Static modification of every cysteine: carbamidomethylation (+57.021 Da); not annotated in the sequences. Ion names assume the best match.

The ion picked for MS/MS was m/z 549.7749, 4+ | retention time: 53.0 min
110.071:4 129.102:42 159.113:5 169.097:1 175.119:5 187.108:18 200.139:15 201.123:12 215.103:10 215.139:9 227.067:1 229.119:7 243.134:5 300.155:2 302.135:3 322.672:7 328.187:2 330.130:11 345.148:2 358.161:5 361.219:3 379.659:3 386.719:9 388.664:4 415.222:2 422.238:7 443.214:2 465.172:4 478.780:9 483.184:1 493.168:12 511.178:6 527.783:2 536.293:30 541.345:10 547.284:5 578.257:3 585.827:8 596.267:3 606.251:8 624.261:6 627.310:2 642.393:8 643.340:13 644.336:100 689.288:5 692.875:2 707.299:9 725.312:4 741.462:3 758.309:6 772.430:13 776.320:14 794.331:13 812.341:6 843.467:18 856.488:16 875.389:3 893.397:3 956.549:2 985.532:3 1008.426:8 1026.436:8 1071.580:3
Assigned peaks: 175.12 is y1 +R | 361.22 is y3 +SV | 547.28 is y5 +GE | 644.34 is y6 +P | 322.67 is y6++ | 772.43 is y7 +K | 386.72 is y7++ | 843.47 is y8 +A | 422.24 is y8++ | 956.55 is y9 +I | 478.78 is y9++ | 1071.58 is y10 +D | 536.29 is y10++ | 585.83 is y11++ +V | 643.34 is y12++ +D | 692.88 is y13++ +V | 511.18 is b4 | 624.26 is b5 +L | 725.31 is b6 +T | 812.34 is b7 +S | 1026.44 is b9 +VD | 627.31 is y6-NH3 | 527.78 is y10-NH3++ | 227.07 is b2-H2O | 493.17 is b4-H2O | 606.25 is b5-H2O | 707.30 is b6-H2O | 794.33 is b7-H2O | 893.40 is b8-H2O | 1008.43 is b9-H2O | 483.18 is a4 | 596.27 is a5 | 159.11 is int SV-CO | 169.10 is int SV-H2O | 187.11 is int SV | 200.14 is int AK | 201.12 is int DI-CO | 215.10 is int VD | 215.14 is int LT | 229.12 is int DI | 300.16 is int DIA | 302.14 is int SVD | 328.19 is int VDI | 330.13 is int DVD | 443.21 is int DVDI | 110.07 is immonium H
Candidate sequences:
  EDEHLTSVDVDIAKPGESVR 99%
Modified residues: none; Theoretical neutral mass: 2195.0706 Da; Precursor mass error: -0.1 ppm; Intensity explained: 76%; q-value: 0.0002; Neutral mass: 2195.070 Da; Order not fixed by the main ion series: E1-H4, G16-E17, S18-V19
Apparently also in the isolation window: LEDVTPGIVR (2+, m/z 549.81): 243.13 is b2 | 358.16 is b3 | 541.35 is y5 | 642.39 is y6 | 741.46 is y7 | 856.49 is y8 | 985.53 is y9

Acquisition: The protein sample was treated with trypsin for digestion. Mass spectrometer Orbitrap Exploris 480, fragmentation HCD.